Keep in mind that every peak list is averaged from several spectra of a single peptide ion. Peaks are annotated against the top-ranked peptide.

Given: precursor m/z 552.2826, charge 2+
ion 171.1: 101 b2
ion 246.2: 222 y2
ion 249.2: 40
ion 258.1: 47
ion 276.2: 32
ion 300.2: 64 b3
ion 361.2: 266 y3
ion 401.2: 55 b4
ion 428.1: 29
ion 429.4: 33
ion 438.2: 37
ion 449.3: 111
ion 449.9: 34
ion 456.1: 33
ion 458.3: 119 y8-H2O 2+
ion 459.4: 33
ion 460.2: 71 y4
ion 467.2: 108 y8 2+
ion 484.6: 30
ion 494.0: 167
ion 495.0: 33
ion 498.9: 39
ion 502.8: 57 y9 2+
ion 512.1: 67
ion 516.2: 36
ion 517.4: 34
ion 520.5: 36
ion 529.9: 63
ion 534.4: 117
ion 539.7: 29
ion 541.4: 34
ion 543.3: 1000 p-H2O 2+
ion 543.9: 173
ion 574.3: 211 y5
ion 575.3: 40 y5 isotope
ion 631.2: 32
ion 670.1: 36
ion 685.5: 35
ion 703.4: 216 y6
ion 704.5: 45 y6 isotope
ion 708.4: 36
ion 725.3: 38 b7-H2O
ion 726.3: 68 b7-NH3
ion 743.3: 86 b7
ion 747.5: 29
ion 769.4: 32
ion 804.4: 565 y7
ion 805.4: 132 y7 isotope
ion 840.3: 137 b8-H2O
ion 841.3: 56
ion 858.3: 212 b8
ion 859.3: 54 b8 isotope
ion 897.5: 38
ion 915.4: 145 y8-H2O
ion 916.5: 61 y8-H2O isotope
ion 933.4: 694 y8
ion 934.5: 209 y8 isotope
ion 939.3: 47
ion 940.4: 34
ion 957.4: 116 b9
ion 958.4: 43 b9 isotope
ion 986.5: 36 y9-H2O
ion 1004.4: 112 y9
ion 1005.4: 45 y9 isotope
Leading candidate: VAETENVDVK
Probability correct: 0.99
Mods: none
Monoisotopic mass: 1102.5506 Da
Matched intensity: 76%
Backbone bonds with an ion: 9 of 9
Source protein: GrpE protein homolog, mitochondrial (mge1, O43047)

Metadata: Sample organism: Schizosaccharomyces pombe. Fragment ions were generated by CID. Fragment masses are of low resolution, good to about 0.5 m/z.